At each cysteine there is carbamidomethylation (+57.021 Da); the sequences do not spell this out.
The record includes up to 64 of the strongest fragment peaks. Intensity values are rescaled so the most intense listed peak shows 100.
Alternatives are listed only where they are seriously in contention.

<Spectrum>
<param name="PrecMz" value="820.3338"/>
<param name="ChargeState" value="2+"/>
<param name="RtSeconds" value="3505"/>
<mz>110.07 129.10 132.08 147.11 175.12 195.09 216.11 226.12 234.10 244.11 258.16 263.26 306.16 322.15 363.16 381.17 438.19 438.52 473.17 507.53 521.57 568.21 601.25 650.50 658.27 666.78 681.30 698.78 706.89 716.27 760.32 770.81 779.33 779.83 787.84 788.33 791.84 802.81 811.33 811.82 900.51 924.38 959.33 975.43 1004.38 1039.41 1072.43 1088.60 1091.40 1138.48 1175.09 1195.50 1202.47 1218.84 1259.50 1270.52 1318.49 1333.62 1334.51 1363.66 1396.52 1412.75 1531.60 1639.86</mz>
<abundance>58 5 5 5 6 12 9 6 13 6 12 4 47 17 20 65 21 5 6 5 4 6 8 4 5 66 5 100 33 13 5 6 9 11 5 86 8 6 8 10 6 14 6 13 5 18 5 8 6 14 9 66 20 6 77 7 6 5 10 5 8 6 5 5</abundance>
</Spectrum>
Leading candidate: GWHGYDNELM[+15.9949]DMR
ID confidence: 80%
Also possible: GWHGYDNELMDM[+15.9949]R 20%
Localization is not certain.
Species: Homo sapiens
Labelled peaks, assuming the first: {"698.78": "y11²⁺", "788.33": "parent-CH4SO²⁺", "1259.50": "y10", "666.78": "y11-CH4SO²⁺", "1195.50": "y10-CH4SO", "381.17": "b3", "110.07": "imm(H)", "306.16": "y2", "438.19": "b4", "1202.47": "y9", "363.16": "b3-H2O", "1039.41": "y8", "1138.48": "y9-CH4SO", "924.38": "y7", "716.27": "b6", "195.09": "internal HG", "1334.51": "b11", "811.82": "parent-NH3²⁺", "216.11": "a2", "791.84": "y12²⁺", "811.33": "parent-H2O²⁺", "601.25": "b5", "568.21": "y4", "244.11": "b2", "473.17": "internal HGYD", "175.12": "y1", "1072.43": "b9", "681.30": "y5"}

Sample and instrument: Sample from Homo sapiens. Enzyme: trypsin. Frag. method: HCD.